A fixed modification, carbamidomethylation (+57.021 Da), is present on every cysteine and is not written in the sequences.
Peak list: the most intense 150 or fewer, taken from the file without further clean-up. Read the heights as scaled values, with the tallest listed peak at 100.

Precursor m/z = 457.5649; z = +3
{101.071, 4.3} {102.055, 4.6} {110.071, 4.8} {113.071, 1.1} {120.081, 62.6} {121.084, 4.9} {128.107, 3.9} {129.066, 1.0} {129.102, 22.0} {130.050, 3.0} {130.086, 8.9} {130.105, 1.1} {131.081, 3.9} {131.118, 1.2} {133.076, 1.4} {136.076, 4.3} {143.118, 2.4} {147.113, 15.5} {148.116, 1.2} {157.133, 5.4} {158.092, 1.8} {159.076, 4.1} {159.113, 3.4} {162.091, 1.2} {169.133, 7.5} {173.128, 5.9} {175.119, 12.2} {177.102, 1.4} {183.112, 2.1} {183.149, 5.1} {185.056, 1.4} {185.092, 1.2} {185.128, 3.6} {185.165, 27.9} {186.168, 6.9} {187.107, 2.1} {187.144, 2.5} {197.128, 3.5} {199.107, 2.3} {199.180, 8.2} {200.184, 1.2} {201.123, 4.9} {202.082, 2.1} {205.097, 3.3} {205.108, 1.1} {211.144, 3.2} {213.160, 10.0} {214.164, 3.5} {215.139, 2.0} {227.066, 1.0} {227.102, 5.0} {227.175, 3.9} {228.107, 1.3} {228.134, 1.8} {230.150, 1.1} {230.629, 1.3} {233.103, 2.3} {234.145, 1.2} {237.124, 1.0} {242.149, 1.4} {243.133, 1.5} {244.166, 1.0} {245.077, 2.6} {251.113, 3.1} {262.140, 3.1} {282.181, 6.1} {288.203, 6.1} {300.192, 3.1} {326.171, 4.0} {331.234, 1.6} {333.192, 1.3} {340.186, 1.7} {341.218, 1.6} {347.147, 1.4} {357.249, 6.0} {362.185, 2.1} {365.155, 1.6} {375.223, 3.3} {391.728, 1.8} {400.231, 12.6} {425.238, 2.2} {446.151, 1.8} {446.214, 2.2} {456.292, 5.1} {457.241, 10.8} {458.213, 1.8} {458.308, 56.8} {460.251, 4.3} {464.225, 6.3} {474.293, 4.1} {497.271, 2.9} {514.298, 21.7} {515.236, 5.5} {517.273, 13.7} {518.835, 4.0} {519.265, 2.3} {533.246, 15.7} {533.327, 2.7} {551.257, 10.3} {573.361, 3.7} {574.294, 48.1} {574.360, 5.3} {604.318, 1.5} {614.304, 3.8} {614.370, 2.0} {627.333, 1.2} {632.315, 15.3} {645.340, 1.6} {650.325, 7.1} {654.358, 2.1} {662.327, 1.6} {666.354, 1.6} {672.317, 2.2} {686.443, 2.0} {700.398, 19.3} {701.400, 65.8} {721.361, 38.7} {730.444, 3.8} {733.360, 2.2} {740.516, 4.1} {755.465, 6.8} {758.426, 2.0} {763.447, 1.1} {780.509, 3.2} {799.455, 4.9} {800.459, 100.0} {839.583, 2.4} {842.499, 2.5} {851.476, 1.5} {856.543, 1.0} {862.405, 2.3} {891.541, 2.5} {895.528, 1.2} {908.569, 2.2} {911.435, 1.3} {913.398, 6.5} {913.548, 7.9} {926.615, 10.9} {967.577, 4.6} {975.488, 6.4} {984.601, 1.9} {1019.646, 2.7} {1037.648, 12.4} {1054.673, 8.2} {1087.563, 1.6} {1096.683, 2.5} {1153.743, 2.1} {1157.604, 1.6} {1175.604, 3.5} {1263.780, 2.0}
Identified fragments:
y1 +R 175.119
y4 +VGE 460.251
y4(2+) 230.629
y5 +G 517.273
y6 +G 574.294
y7 +F 721.361
b2 +(ac)-AH 251.113
b4 +GG 365.155
b5 +V 464.225
b6 +S 551.257
b7 +V 650.325
b10 +FGG 911.435
y1-NH3 158.092
b2-H2O 233.103
b4-H2O 347.147
b5-H2O 446.214
b6-H2O 533.246
b7-H2O 632.315
imm E 102.055
imm H 110.071
imm F 120.081
imm F iso1 121.084
Best hit: (ac)-AHGGVSVFGGVGER [0.85]
Modifications: acetylation on the N-terminus
Cleavages seen: 9 of 13
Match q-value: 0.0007

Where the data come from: The sample was prepared from Nicotiana benthamiana. Sample details: material: leaf nuclear fractions and isolated Cajal bodies; extract: fluorescence-activated sorted nuclei and particles, crosslink reversed; method: label-free, Orbitrap Exploris 480, top20 HCD; pooled peak list. The proteins had been digested by trypsin. The software merged each recognised isotope cluster into one peak at charge 1.